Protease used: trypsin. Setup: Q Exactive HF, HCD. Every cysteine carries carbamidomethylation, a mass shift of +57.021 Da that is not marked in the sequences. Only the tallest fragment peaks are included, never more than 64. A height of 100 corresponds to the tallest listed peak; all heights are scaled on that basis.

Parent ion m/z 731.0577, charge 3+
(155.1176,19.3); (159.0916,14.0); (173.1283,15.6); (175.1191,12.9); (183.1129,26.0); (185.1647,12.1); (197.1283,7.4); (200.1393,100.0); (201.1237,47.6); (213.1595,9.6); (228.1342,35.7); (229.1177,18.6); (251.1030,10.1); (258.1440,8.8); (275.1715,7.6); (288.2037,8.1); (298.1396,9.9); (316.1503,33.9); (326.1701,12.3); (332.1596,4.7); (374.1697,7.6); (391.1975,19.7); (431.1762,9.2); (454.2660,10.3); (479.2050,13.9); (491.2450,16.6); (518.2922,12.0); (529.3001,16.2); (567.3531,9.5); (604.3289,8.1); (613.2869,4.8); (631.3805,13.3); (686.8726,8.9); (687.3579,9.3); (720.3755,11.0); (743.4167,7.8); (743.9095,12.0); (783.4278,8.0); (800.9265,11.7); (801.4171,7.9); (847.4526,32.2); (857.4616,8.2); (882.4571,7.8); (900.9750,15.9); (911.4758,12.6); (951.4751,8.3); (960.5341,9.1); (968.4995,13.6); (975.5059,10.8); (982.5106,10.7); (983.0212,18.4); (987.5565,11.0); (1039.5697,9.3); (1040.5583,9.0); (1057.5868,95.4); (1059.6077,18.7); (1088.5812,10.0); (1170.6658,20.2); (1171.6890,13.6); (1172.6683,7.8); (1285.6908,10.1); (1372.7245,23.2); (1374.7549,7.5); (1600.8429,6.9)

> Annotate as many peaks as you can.
275.17: y2, 491.25: y4, 604.33: y5, 847.45: y7, 960.53: y8, 1057.59: y9, 529.30: y9++, 1170.67: y10, 1285.69: y11, 1372.72: y12, 686.87: y12++, 743.42: y13++, 1600.84: y14, 800.93: y14++, 857.46: y15++, 900.98: y16++, 982.51: y17++, 228.13: b2, 391.20: b3, 258.14: y2-NH3, 1039.57: y9-H2O, 1040.56: y9-NH3, 374.17: b3-NH3, 801.42: b7-H2O, 200.14: a2, 173.13: internal-SL-CO, 183.11: internal-SL-H2O, 201.12: internal-SL, 229.12: internal-LD, 251.10: internal-YS, 298.14: internal-SLD-H2O, 316.15: internal-SLD, 326.17: internal-DLP, 431.18: internal-DLSD, 454.27: internal-PLDK, 567.35: internal-PLDKL

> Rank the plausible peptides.
NLYSLDLSDLPLDKLSEQK
Assignment confidence: 0.99

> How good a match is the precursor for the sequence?
The error is +4.2 ppm, given a calculated m/z of 731.0546.

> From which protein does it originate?
Ral GTPase-activating protein subunit alpha-1 (RALGAPA1, Q6GYQ0), residues 676 to 694.

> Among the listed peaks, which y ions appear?
y2, y4, y5, y7, y8, y9, y10, y11, y12, y13, y14, y15, y16 and y17.

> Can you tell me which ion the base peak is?
Peak at m/z 200.1393, assigned a2: the first 2 residues (NL), charge 1+, minus CO.